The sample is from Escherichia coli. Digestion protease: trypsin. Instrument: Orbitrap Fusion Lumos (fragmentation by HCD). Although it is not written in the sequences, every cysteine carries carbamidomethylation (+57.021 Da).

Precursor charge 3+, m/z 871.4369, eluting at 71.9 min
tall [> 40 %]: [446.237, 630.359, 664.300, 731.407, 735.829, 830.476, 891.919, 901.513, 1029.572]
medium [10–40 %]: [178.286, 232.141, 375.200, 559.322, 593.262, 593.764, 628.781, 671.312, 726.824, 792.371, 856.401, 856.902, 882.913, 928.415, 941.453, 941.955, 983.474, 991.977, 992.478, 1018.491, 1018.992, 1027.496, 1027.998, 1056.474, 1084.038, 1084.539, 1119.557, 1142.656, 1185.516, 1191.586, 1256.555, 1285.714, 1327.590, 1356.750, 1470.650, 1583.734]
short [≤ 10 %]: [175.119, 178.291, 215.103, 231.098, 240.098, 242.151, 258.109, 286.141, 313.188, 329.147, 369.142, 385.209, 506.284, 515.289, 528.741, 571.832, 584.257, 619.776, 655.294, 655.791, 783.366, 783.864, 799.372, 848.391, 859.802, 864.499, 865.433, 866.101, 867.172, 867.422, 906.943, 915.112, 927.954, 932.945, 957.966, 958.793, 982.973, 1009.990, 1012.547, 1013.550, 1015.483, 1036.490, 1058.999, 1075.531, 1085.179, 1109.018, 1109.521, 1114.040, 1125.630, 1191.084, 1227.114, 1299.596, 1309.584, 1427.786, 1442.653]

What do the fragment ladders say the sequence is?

At charge 3+, a precursor m/z of 871.4369 gives a neutral mass of 2611.289 Da.

y series, reading in from the C-terminus, initial value water plus a proton (19.018):
y1 175.119: +156.101 = R
y2 232.141: +57.022 = G
y3 375.200: +143.059 = E(+14.02)
y4 446.237: +71.037 = A
y5 559.322: +113.085 = L/I
y6 630.359: +71.037 = A
y7 731.407: +101.048 = T
y8 830.476: +99.069 = V
y9 901.513: +71.037 = A
y10 1029.572: +128.059 = Q
y11 1142.656: +113.084 = L/I
y12 1285.714: +143.058 = E(+14.02)
y13 1356.750: +71.036 = A
y14 1427.786: +71.036 = A
How far from the last y ion to MH+? 1184.51 = residues left unassigned

b series (read from the N-terminus; start 1.007, a proton):
b 671.312: +670.305 = residues left unassigned
b 799.372: +128.060 = Q
b 928.415: +129.043 = E
b 1056.474: +128.059 = Q
b 1185.516: +129.042 = E
b 1256.555: +71.039 = A
b 1327.590: +71.035 = A
b 1470.650: +143.060 = E(+14.02)
b 1583.734: +113.084 = L/I

These singly charged ions give only part of the sequence: <gap 670.305>QEQEAAE(+14.02)LQAVTALAE(+14.02)GR. L is written for L/I.

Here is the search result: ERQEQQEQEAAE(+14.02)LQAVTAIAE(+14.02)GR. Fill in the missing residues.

670.305: ERQEQ, 670.303 by calculation
Whole peptide: calculated 2611.284 Da, measured 2611.289.

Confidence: 0.90
Ion assignments: 175.119 y1+, 215.103 internal-AE(+14.02), 232.141 y2+, 240.098 internal-QE-H2O, 242.151 internal-LQ, 258.109 internal-QE, 286.141 internal-AAE(+14.02), 313.188 internal-LQA, 329.147 internal-QEA, 375.200 y3+, 385.209 internal-E(+14.02)LQ, 446.237 y4+, 506.284 y10-H2O++, 515.289 y10++, 528.741 b8++, 559.322 y5+, 571.832 y11++, 584.257 b9-H2O++, 593.262 b9++, 593.764 b9++ M+1, 619.776 b10-H2O++, 628.781 b10++, 630.359 y6+, 655.294 b11-H2O++, 655.791 b11-NH3++, 664.300 b11++, 671.312 b5+, 726.824 b12-H2O++, 731.407 y7+, 735.829 b12++, 783.366 b13-H2O++, 783.864 b13-NH3++, 792.371 b13++, 799.372 b6+, 830.476 y8+, 856.401 b14++, 856.902 b14++ M+1, 865.433 prec-H2O+++, 882.913 b15-H2O++, 891.919 b15++, 901.513 y9+, 928.415 b7+, 932.945 b16-NH3++, 941.453 b16++, 941.955 b16++ M+1, 982.973 b17-H2O++, 983.474 b17-H2O++ M+1, 991.977 b17++, 992.478 b17++ M+1, 1012.547 y10-NH3+, 1013.550 y10-NH3+ M+1, 1018.491 b18-H2O++, 1018.992 b18-NH3++, 1027.496 b18++, 1027.998 b18++ M+1, 1029.572 y10+, 1056.474 b8+, 1075.531 b19-NH3++, 1084.038 b19++, 1084.539 b19++ M+1, 1119.557 b20++, 1125.630 y11-NH3+, 1142.656 y11+, 1185.516 b9+, 1191.084 b21++, 1191.586 b21++ M+1, 1256.555 b10+, 1285.714 y12+, 1299.596 a11+, 1309.584 b11-H2O+, 1327.590 b11+, 1356.750 y13+, 1427.786 y14+, 1442.653 a12+, 1470.650 b12+, 1583.734 b13+